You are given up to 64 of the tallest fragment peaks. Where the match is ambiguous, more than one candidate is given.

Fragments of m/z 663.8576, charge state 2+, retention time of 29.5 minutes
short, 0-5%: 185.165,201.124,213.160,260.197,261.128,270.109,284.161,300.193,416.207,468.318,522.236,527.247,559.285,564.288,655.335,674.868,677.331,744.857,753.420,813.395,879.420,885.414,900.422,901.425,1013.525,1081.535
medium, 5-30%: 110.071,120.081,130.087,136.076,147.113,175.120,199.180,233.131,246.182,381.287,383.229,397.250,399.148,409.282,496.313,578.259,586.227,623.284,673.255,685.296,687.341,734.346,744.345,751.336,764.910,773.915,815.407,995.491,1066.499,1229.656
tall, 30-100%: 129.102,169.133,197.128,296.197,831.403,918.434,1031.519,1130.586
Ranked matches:
#1 PVVLSPGVC(+57.02)GDVK, 99%
PTMs: carbamidomethylation on C9; Calculated mass: 1325.7013 Da; Mass error: -0.5 ppm; Explained intensity: 78%; Backbone bonds with an ion: 10 of 12; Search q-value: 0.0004; Observed mass: 1325.701 Da
Fragment ions:
m/z 129.102: y1-H2O
m/z 130.087: y1-NH3
m/z 147.113: y1
m/z 169.133: a2
m/z 185.165: internal-VL-CO
m/z 197.128: b2
m/z 201.124: internal-LS
m/z 213.160: internal-VL
m/z 246.182: y2
m/z 296.197: b3
m/z 300.193: internal-VLS
m/z 381.287: a4
m/z 409.282: b4
m/z 416.207: y8 2+
m/z 468.318: a5
m/z 496.313: b5
m/z 578.259: y5
m/z 586.227: internal-PGVC(+57.02)GD
m/z 677.331: y6
m/z 734.346: y7
m/z 813.395: y8-H2O
m/z 831.403: y8
m/z 900.422: y9-H2O
m/z 901.425: y9-H2O isotope
m/z 918.434: y9
m/z 1031.519: y10
m/z 1081.535: b11
m/z 1130.586: y11
m/z 1229.656: y12

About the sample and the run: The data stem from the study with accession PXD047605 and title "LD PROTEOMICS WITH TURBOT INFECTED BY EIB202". The sample is from Scophthalmus maximus. The sample: material: liver lipid droplets; time: 48 hours post-injection; treatment: PBS injection (control). Cleaved with trypsin. Peptides were fragmented with HCD and the spectra were recorded on Q Exactive HF.